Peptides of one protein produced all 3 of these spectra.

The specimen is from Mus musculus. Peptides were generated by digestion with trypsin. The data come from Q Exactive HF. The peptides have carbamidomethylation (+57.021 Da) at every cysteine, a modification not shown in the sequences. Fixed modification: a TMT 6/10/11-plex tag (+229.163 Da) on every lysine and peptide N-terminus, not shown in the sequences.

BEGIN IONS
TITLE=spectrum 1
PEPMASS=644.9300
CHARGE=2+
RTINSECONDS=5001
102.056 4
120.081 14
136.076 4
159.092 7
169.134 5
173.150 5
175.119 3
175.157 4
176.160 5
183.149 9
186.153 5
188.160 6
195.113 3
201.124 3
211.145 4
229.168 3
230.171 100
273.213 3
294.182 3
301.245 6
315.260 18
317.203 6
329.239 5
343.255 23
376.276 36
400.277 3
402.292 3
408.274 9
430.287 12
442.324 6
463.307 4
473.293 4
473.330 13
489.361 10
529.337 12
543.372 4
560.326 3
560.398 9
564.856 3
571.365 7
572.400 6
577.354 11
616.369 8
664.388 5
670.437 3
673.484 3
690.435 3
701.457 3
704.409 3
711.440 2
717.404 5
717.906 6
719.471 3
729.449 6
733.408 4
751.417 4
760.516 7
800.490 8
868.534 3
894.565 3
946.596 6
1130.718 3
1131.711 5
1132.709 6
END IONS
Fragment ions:
mz,ion
376.276,y1
489.361,y2
560.398,y3
673.484,y4
760.516,y5
946.596,y6
343.255,b1
529.337,b2
616.369,b3
729.449,b4
800.490,b5
543.372,y3-NH3
711.440,b4-H2O
315.260,a1
701.457,a4
159.092,immonium W
230.171,intact tag
Peptide: LWSLALK (confidence 90%)

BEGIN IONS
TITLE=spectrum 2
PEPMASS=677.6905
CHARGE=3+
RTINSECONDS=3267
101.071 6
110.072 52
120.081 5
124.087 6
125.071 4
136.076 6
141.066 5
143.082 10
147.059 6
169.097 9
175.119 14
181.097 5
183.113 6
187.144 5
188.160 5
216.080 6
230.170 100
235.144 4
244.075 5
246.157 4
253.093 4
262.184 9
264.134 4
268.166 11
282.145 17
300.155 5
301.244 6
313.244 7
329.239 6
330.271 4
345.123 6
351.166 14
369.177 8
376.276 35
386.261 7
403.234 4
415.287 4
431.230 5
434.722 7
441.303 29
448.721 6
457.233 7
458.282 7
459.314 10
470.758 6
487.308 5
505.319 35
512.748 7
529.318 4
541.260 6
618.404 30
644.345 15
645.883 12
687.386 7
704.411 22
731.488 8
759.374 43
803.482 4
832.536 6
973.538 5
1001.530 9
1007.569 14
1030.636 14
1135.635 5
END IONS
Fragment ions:
mz,ion
175.119,y1
704.411,y6
803.482,y7
1007.569,y9
1135.635,y10
329.239,b1
458.282,b2
529.318,b3
644.345,b4
759.374,b5
448.721,b6^2+
512.748,b7^2+
541.260,b8^2+
687.386,y6-NH3
301.244,a1
268.166,internal VPA
431.230,internal PAVY
101.071,immonium Q
110.072,immonium H
120.081,immonium F
136.076,immonium Y
230.170,intact tag
Peptide: VEADDHQGFVPAVYVR (confidence 99%)

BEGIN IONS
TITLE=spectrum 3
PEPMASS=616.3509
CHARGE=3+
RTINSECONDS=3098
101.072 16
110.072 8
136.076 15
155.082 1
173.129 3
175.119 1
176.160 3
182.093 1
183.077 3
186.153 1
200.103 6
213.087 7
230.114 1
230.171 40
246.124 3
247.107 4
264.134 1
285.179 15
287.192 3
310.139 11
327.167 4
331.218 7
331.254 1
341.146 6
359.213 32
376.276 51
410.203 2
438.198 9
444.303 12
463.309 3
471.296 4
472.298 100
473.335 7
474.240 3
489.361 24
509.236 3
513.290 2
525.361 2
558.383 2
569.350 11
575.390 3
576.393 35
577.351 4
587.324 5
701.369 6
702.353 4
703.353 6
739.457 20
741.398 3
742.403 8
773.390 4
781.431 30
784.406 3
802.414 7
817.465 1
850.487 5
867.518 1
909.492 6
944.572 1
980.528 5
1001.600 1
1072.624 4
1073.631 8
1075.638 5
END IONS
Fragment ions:
mz,ion
376.276,y1
463.309,y2
577.351,y3
359.213,b1
472.298,b2
587.324,b3
701.369,b4
802.414,b5
784.406,b5-H2O
331.218,a1
444.303,a2
101.072,immonium Q
230.171,intact tag
Peptide: EIDNTLQNINSK (confidence 99%)

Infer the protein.
Spectrin alpha chain, erythrocytic 1 (Spta1, P08032).